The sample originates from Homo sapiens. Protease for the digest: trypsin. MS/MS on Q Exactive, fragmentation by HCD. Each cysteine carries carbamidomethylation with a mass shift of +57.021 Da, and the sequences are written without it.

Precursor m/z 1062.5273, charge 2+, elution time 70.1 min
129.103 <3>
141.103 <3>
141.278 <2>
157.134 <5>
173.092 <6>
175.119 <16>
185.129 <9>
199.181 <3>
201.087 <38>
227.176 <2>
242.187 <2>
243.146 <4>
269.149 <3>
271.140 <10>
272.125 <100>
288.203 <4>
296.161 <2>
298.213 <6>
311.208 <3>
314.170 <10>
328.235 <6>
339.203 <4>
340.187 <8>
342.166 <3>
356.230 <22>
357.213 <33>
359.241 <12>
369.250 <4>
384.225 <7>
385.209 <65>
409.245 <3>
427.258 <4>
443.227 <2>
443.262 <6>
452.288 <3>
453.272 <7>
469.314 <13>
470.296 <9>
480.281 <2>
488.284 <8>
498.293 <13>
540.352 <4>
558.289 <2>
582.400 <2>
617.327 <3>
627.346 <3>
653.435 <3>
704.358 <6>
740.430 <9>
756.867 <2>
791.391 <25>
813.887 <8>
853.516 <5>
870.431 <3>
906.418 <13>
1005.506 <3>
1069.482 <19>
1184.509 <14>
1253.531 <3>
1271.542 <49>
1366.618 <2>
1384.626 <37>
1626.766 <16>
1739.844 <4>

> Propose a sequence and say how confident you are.
AEALIK[GG]LSDYDSSEEAIR (0.99)

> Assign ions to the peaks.
int AL-CO	157.13
a2	173.09
y1	175.12
int AL	185.13
int LI-CO	199.18
b2	201.09
int LI	227.18
b3	272.13
y2	288.20
int EAL-H2O	296.16
int ALI	298.21
int EAL	314.17
int IK[GG]-CO	328.24
int IK[GG]	356.23
a4	357.21
y3	359.24
b4	385.21
int EALI	427.26
int K[GG]LS	443.26
int LIK[GG]	469.31
a5	470.30
b5-H2O	480.28
y4	488.28
b5	498.29
int ALIK[GG]	540.35
int K[GG]LSD	558.29
int LIK[GG]L	582.40
y5	617.33
y6	704.36
b6	740.43
y7	791.39
y13++	813.89
b7	853.52
y14++	870.43
y8	906.42
y9	1069.48
y10	1184.51
y11-H2O	1253.53
y11	1271.54
y12-H2O	1366.62
y12	1384.63
y13	1626.77
y14	1739.84